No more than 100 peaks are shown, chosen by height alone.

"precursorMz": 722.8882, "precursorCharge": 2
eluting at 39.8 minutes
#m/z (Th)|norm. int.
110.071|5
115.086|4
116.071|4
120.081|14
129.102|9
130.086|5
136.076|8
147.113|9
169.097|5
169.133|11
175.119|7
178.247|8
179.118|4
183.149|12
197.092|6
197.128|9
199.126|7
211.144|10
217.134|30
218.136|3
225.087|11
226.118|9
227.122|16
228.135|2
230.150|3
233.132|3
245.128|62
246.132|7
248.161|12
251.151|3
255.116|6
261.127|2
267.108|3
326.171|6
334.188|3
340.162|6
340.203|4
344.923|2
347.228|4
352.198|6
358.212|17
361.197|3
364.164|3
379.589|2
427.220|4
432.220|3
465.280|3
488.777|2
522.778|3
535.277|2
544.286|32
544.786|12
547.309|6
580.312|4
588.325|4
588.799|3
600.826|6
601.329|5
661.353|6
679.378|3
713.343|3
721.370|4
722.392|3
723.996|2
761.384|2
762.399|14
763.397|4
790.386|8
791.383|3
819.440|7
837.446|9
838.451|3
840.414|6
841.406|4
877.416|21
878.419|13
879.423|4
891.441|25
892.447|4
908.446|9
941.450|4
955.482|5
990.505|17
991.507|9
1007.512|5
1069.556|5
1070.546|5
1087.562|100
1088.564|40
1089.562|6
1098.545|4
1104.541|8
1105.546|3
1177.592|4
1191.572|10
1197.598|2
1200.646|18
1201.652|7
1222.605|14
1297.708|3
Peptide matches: {"FPLPVETNGE(me)VTK": 0.90}
PTMs: methylation on E10 | Monoisotopic mass: 1443.7609 Da | Explained intensity: 64% | Backbone bonds with an ion: 12 of 12 | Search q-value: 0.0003 | Observed mass: 1443.762 Da | Stretches of unproven order: none
Fragment assignments: 1087.562 (y(10)) | 245.128 (b(2)) | 1088.564 (y(10) 13C) | 544.286 (y(10)(2+)) | 217.134 (a(2)) | 891.441 (y(8)) | 1200.646 (y(11)) | 358.212 (b(3)) | 990.505 (y(9)) | 120.081 (F immonium) | 762.399 (y(7)) | 544.786 (y(10)(2+) 13C) | 183.149 (internal PL-CO) | 248.161 (y(2)) | 169.133 (internal PV-CO) | 211.144 (internal PL) | 147.113 (y(1)) | 129.102 (y(1)-H2O) | 197.128 (internal PV) | 991.507 (y(9) 13C) | 1201.652 (y(11) 13C) | 246.132 (b(2) 13C) | 326.171 (internal PVE) | 547.309 (y(5)) | 661.353 (y(6)) | 600.826 (y(11)(2+)) | 1089.562 (y(10) 13C2) | 601.329 (y(11)(2+) 13C) | 130.086 (y(1)-NH3) | 1070.546 (y(10)-NH3) | 955.482 (b(9)) | 1069.556 (y(10)-H2O) | 892.447 (y(8) 13C) | 1098.545 (b(10)) | 763.397 (y(7) 13C) | 427.220 (internal PVET) | 347.228 (y(3)) | 340.203 (b(3)-H2O) | 1297.708 (y(12)) | 218.136 (a(2) 13C) | 230.150 (y(2)-H2O) | 535.277 (y(10)-H2O(2+))

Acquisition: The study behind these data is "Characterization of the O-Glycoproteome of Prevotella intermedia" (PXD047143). Sample origin: Prevotella intermedia ATCC 25611 = DSM 20706. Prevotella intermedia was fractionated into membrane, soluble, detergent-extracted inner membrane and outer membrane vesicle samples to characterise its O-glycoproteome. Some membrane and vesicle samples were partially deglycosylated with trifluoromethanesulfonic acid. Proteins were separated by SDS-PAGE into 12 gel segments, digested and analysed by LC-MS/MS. Sample details: strain: ATCC 25611. Digestion was done with trypsin. Instrument used: Orbitrap Fusion Lumos.